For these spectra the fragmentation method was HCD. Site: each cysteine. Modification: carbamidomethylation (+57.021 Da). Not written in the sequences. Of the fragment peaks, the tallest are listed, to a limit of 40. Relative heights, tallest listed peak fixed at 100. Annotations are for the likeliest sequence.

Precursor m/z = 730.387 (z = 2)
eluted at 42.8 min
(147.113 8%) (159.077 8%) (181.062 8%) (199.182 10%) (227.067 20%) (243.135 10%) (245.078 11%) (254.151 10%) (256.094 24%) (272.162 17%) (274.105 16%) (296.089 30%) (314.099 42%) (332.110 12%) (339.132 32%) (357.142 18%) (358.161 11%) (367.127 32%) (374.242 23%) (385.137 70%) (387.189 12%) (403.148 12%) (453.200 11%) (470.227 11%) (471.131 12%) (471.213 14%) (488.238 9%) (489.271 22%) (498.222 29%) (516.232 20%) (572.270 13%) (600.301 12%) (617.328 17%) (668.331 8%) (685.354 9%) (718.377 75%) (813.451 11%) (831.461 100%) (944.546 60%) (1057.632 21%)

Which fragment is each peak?
147.113 → y1+
374.242 → y3+
489.271 → y4+
617.328 → y5+
718.377 → y6+
831.461 → y7+
944.546 → y8+
1057.632 → y9+
245.078 → b2+
332.110 → b3+
403.148 → b4+
516.232 → b5+
600.301 → y5-NH3+
813.451 → y7-H2O+
227.067 → b2-H2O+
314.099 → b3-H2O+
385.137 → b4-H2O+
498.222 → b5-H2O+
488.238 → a5+
159.077 → int(SA)
254.151 → int(SAL-H2O)
256.094 → int(DSA-H2O)
272.162 → int(SAL)
274.105 → int(DSA)
387.189 → int(DSAL)

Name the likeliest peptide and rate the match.
1) EDSALILTQDNLK (confident, 99%)

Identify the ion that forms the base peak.
The peak at m/z 831.461 is y7+: the last 7 residues (LTQDNLK), charge 1+.